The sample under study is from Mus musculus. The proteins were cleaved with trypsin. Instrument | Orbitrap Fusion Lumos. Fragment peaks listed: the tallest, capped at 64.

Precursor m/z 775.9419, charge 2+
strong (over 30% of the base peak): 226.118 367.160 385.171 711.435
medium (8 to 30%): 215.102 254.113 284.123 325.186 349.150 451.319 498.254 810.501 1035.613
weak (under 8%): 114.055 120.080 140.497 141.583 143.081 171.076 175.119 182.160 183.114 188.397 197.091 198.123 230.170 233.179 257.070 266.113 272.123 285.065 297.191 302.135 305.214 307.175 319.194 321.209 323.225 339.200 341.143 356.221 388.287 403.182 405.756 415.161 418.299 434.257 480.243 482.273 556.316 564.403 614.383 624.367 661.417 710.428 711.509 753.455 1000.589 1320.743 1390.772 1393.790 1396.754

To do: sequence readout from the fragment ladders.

Neutral precursor mass: 1549.869 Da, from m/z 775.9419 at charge 2+.

Stepping through the y ions from the C-terminus, beginning from water plus a proton (19.018):
y1 451.319: +432.301 = K(+304.21)
y2 614.383: +163.064 = Y
y3 711.435: +97.052 = P
y4 810.501: +99.066 = V
y6 1035.613: +225.112 = possibly P + Q
Mass difference, last y ion to MH+: 515.26 = a gap that this step does not resolve

Starting from a proton (1.007), the b series reads from the N-terminus:
b1 114.055: +113.048 = A with the terminal +42.01
b2 215.102: +101.047 = T
b3 302.135: +87.033 = S
b4 403.182: +101.047 = T

b 403.182 plus y 1035.613 differs from the neutral mass plus two protons by 113.09 = L/I

Sequence with mass gaps: [+42.0106]-ATSTL(225.112 Da)VPYK[+304.2071]. L is written for L/I.

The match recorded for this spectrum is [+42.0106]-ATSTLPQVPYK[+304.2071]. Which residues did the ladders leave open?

225.112 = PQ (calculated 225.111)
Its calculated mass is 1549.868 Da, and the precursor gives 1549.869.

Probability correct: 99%
What each peak is: y1 +K[+304.2071] at 451.32; y2 +Y at 614.38; y3 +P at 711.44; y4 +V at 810.50; y6 +PQ at 1035.61; b1 +[+42.0106]-A at 114.06; b2 +T at 215.10; b3 +S at 302.14; b4 +T at 403.18; b2-H2O at 197.09; b3-H2O at 284.12; b4-H2O at 385.17; b5-H2O at 498.25; int. PQ-CO at 198.12; int. PQ at 226.12; int. PQV at 325.19; int. LPQ at 339.20; intact tag at 305.21